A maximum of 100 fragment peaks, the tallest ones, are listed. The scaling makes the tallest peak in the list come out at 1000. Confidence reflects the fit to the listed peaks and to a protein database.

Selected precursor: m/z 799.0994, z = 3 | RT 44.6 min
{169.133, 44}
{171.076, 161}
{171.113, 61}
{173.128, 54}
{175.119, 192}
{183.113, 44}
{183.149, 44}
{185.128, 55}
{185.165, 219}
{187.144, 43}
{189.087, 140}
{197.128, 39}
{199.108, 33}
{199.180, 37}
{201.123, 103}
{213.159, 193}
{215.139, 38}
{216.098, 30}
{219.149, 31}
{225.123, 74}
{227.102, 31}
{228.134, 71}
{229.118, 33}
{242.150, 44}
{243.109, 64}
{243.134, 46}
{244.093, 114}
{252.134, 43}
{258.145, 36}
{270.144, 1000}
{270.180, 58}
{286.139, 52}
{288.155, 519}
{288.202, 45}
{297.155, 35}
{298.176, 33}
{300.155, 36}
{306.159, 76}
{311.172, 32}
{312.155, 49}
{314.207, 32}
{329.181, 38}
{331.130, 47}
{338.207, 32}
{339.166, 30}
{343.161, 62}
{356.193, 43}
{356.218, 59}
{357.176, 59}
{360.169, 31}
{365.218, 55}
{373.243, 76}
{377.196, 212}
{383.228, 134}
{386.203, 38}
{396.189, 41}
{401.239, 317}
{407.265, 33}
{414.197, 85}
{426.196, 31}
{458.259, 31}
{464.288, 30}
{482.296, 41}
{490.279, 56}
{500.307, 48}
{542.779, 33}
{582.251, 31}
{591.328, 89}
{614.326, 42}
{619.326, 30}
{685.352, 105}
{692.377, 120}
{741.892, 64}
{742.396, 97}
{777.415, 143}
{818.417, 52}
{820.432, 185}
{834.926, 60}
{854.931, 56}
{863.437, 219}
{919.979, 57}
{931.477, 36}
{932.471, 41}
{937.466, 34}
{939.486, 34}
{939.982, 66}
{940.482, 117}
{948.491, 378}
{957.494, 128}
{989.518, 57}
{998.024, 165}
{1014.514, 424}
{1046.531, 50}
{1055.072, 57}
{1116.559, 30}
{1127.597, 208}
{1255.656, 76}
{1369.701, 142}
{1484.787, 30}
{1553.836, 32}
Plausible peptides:
- STVLVGLGDALNQLGHQTTIAMR [firm, 99%]
Modifications: none
Elemental formula: C102H175N31O33S
Monoisotopic mass: 2394.2689 Da
Explained intensity: 83%
Backbone bonds with an ion: 21 of 22
Residues the ladder does not order: S1-T2
Annotated peaks: b2-H2O at 171.08, int(GL) at 171.11, int(TV-CO) at 173.13, y1 at 175.12, int(TV-H2O) at 183.11, int(AL) at 185.13, int(VL-CO) at 185.17, int(TI-CO) at 187.14, b2 at 189.09, int(TI-H2O) at 197.13, int(TV) at 201.12, int(VL) at 213.16, int(TI) at 215.14, int(LN) at 228.13, int(QL) at 242.15, int(NQ) at 243.11, int(GDA) at 244.09, b3-H2O at 270.14, int(LVG) at 270.18, int(LGD) at 286.14, b3 at 288.16, int(DAL) at 300.16, y2 at 306.16, int(TVL) at 314.21, int(GLGD) at 343.16, int(LNQ) at 356.19, int(LGDA) at 357.18, y3-NH3 at 360.17, a4 at 373.24, y3 at 377.20, b4-H2O at 383.23, b4 at 401.24, int(DALN) at 414.20, b5-H2O at 482.30, y4 at 490.28, b5 at 500.31, y5 at 591.33, y11-H2O++ at 619.33, y12++ at 685.35, y6 at 692.38, y13++ at 741.89, y13++ 13C at 742.40, y14++ at 777.42, y7 at 820.43, y15++ at 834.93, y16-NH3++ at 854.93, y16++ at 863.44, y17++ at 919.98, y8-H2O at 939.49, y18-NH3++ at 939.98, y18-NH3++ 13C at 940.48, y18++ at 948.49, y8 at 957.49, y19-NH3++ at 989.52, y19++ at 998.02, y9 at 1014.51, y10 at 1127.60, y11 at 1255.66, y12 at 1369.70

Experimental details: The peptides result from digestion with trypsin. Spectra were acquired by HCD fragmentation; the instrument was Q Exactive.